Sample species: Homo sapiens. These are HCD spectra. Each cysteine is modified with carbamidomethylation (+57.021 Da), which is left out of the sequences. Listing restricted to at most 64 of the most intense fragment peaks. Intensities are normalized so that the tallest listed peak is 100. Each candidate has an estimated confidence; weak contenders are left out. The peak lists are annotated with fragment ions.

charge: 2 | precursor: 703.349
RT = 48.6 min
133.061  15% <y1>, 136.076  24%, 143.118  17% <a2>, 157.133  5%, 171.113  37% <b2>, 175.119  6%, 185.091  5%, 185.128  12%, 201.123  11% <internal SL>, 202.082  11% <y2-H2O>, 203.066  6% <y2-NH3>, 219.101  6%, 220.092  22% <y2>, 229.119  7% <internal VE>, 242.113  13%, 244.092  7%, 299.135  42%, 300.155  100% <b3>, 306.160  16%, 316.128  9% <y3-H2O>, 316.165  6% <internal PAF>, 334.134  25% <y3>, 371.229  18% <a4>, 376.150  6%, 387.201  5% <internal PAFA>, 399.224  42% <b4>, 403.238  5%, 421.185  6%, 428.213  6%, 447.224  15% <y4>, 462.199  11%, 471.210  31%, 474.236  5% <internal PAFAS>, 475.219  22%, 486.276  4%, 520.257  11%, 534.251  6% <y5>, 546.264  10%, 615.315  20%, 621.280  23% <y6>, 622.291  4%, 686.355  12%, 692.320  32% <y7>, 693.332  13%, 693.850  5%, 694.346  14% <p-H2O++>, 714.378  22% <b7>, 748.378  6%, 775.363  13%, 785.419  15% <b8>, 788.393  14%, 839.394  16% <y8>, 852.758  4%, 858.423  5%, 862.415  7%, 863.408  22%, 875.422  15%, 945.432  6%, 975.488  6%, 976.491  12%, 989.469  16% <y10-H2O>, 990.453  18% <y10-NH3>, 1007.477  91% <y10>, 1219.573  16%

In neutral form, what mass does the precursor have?
The calculation (m/z − 1.00728) × 2 returns 1404.683 Da.

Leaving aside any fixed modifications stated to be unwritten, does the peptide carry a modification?
No, none to report.

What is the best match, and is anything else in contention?
AVEVPAFASSLNSN
Conf.: near certain
Alternatives: n/a

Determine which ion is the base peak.
That peak, m/z 300.155, is b3: the first 3 residues (AVE), charge 1+.

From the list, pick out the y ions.
y1, y2, y3, y4, y5, y6, y7, y8 and y10.